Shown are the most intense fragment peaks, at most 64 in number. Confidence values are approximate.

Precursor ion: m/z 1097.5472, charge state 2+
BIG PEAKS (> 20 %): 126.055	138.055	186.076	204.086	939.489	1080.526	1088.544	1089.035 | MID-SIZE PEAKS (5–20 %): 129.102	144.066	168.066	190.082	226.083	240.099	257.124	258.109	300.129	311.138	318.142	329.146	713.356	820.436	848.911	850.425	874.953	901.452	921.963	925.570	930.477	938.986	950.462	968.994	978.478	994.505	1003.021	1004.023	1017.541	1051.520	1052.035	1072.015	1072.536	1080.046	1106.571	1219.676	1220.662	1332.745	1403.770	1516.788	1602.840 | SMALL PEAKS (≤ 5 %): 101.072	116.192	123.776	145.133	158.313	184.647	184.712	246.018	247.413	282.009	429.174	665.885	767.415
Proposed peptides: {"QEAIDRHQKLLAESEQQNG": "firm, 99%"}
Mods: none
Error: +1.1 ppm
Bond coverage: 12 of 18
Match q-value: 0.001
Protein: ATP synthase F1 subunit epsilon (LOC103517300, A0A1S3DF84)
Protein positions: 92-110
Taxon: Diaphorina citri
Observed mass: 2193.080 Da
Fragment ions: {"y2": 190.082, "y3": 318.142, "y17++": 968.994, "b2": 258.109, "b3": 329.146, "b6": 713.356, "b7": 850.425, "b8": 978.478, "b9": 1106.571, "b10": 1219.676, "b11": 1332.745, "b12": 1403.770, "b15++": 874.953, "b16++": 938.986, "b17++": 1003.021, "y3-H2O": 300.129, "y4-NH3": 429.174, "b2-H2O": 240.099, "b3-H2O": 311.138, "b14-NH3": 1602.840, "b16-NH3++": 930.477, "b17-NH3++": 994.505, "b18-NH3++": 1051.520, "a1": 101.072, "parent-H2O++": 1088.544, "parent-NH3++": 1089.035, "internal QQ": 257.124}

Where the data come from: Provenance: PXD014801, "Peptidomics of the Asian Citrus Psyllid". The sample originates from Diaphorina citri. Digestion: none; peptides measured without protease treatment. Recorded on Orbitrap Fusion Lumos.